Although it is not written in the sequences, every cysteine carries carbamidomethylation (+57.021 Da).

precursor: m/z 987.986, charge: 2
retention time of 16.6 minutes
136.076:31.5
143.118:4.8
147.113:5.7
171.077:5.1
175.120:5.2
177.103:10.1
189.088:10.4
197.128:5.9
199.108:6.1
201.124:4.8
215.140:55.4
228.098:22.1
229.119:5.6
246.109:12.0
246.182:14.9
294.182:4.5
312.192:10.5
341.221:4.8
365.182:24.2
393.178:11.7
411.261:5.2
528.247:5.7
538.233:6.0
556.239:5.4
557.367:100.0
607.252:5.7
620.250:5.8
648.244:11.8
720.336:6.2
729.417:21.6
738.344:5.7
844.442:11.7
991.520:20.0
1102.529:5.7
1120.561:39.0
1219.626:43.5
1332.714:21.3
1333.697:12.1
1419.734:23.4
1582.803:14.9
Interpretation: STGFYSLVEFDGDPTLVK
Estimated confidence: confident, 99%
Lower-ranked matches: nothing close
Monoisotopic mass: 1973.9622 Da | Backbone bonds with an ion: 13 of 17 | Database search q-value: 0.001 | Observed mass: 1973.957 Da | Residues whose order the peaks leave open: S1-T2, G12-D13, P14-L16
Fragment ions:
* 147.113 = y1
* 246.182 = y2
* 557.367 = y5
* 729.417 = y7
* 844.442 = y8
* 991.520 = y9
* 1120.561 = y10
* 1219.626 = y11
* 1332.714 = y12
* 1419.734 = y13
* 1582.803 = y14
* 189.088 = b2
* 246.109 = b3
* 393.178 = b4
* 556.239 = b5
* 171.077 = b2-H2O
* 228.098 = b3-H2O
* 538.233 = b5-H2O
* 738.344 = b7-H2O
* 365.182 = a4
* 528.247 = a5
* 197.128 = int. TL-H2O
* 199.108 = int. PT
* 201.124 = int. SL
* 215.140 = int. TL
* 229.119 = int. VE
* 294.182 = int. PTL-H2O
* 312.192 = int. PTL
* 411.261 = int. PTLV
* 136.076 = imm(Y)

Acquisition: Conditions of this sample: organism: Mus musculus; material: feces. Proteins were cut into peptides with trypsin. Run on Q Exactive.